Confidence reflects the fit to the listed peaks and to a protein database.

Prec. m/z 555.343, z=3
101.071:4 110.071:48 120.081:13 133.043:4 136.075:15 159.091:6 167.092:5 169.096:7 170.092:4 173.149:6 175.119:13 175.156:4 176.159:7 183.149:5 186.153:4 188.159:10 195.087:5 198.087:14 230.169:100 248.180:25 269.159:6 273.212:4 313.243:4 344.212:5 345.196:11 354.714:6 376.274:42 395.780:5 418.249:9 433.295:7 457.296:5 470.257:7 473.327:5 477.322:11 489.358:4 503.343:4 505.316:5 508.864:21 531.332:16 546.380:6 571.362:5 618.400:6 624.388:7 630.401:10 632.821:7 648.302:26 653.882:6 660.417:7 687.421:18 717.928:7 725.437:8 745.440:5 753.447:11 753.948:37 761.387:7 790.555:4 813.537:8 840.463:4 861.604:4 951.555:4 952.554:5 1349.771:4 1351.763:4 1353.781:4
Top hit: [+229.1629]-DSTDLLGK[+229.1629]K[+229.1629]
ID confidence: probable, 95%
PTMs: a TMT 6/10/11-plex tag on the N-terminus, a TMT 6/10/11-plex tag on K8 and a TMT 6/10/11-plex tag on K9 | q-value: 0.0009 | Protein: Calcium/calmodulin-dependent protein kinase type IV (Camk4, P08414) | Organism: Mus musculus | Neutral mass: 1663.007 Da | Residues the ladder does not order: S2-D4, G7-K8
Peak identities:
mz,ion
230.169,cleaved tag
345.196,b1
376.274,y1
395.780,y3²⁺
508.864,y5²⁺
648.302,b4
660.417,y8²⁺
761.387,b5
790.555,y3

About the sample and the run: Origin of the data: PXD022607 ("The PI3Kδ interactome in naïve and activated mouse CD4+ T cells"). The sample under study is from Mus musculus. The sample: material: CD4+ T cell blasts; extract: streptavidin affinity purification; mixed: p110δ-AviTag vs control pull-down, unstimulated vs TCR-stimulated. The enzyme used for digestion was trypsin. Fragmentation: HCD; instrument: Q Exactive Plus.